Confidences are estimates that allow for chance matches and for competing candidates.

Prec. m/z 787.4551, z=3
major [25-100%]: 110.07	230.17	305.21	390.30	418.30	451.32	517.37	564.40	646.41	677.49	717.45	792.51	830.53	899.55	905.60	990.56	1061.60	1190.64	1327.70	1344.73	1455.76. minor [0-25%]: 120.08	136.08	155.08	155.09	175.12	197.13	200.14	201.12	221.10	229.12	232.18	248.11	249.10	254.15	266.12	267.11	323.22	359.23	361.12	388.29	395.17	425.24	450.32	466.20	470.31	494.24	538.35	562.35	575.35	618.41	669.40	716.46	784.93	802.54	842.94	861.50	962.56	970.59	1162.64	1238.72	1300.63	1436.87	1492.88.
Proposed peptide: (+304.21)-LVEALC(+57.02)AEHQIN(+0.98)LIK(+304.21) (very high)
Modifications: a TMTpro tag on the N-terminus, carbamidomethylation on C6, deamidation on N12 and a TMTpro tag on K15
Error: +0.2 ppm
Bond coverage: 14 of 14
Protein: Small ribosomal subunit protein eS12 (Rps12, P63323)
Protein positions: 64-78
Protein's organism: Mus musculus
Precursor neutral mass: 2359.343 Da
Residues whose order the peaks leave open: none
Fragment annotation:
m/z 451.32: y1
m/z 564.40: y2
m/z 677.49: y3
m/z 792.51: y4
m/z 905.60: y5
m/z 418.30: b1
m/z 517.37: b2
m/z 646.41: b3
m/z 717.45: b4
m/z 830.53: b5
m/z 990.56: b6
m/z 1061.60: b7
m/z 1190.64: b8
m/z 1327.70: b9
m/z 1455.76: b10
m/z 784.93: b11^2
m/z 390.30: a1
m/z 618.41: a3
m/z 802.54: a5
m/z 962.56: a6
m/z 1162.64: a8
m/z 201.12: int VE-CO
m/z 229.12: int VE
m/z 249.10: int EH-H2O
m/z 266.12: int HQ
m/z 267.11: int EH
m/z 361.12: int C(+57.02)AE
m/z 395.17: int EHQ
m/z 466.20: int AEHQ
m/z 494.24: int HQIN(+0.98)
m/z 110.07: imm H
m/z 305.21: whole tag

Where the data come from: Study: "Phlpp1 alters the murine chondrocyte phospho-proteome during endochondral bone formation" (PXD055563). The sample was sourced from Mus musculus. Sample conditions: material: chondrocytes; extract: total protein (unenriched); fraction: 07. Cleavage enzyme: trypsin. Analysis was carried out on Orbitrap Fusion Lumos.